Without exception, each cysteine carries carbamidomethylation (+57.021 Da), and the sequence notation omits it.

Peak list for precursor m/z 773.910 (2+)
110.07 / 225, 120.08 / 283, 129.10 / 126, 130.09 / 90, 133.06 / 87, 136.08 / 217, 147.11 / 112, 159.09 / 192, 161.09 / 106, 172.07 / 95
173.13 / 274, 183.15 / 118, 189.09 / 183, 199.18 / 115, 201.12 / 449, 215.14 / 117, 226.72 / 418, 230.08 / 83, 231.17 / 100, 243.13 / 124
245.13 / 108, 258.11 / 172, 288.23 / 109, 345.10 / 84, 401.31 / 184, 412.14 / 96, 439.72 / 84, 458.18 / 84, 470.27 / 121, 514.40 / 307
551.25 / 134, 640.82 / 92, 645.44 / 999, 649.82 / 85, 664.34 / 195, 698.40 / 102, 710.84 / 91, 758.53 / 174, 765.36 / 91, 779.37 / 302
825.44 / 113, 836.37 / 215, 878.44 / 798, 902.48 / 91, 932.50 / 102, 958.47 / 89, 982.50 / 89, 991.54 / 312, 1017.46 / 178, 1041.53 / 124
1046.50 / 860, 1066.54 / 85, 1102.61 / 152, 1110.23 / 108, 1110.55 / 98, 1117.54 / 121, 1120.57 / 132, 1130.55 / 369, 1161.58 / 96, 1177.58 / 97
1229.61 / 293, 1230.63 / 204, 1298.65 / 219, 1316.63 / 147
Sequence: STSESFIQHIVSLV
Est. probability: 70%
Alternative assignments: anything else, 30%
Precursor neutral mass: 1545.805 Da
Peak annotations: b10 at 1130.55, b11 at 1229.61, Imm-F at 120.08, Imm-H at 110.07, b12-18 at 1298.65, b2 at 189.09, b9 at 1017.46, b3-18 at 258.11, b12 at 1316.63, a2 at 161.09, y2 at 231.17, b12-18^2 at 649.82

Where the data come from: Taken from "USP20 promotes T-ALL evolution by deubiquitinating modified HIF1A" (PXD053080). Species of origin: Homo sapiens. Sample conditions: material: cell lysate immunoprecipitate; genotype: USP20-Flag overexpression; treatment: anti-Flag (USP20-Flag) pull-down. Protein cleavage by trypsin. What were the spectra measured on? Orbitrap Exploris 480. The software merged each recognised isotope cluster into one peak at charge 1.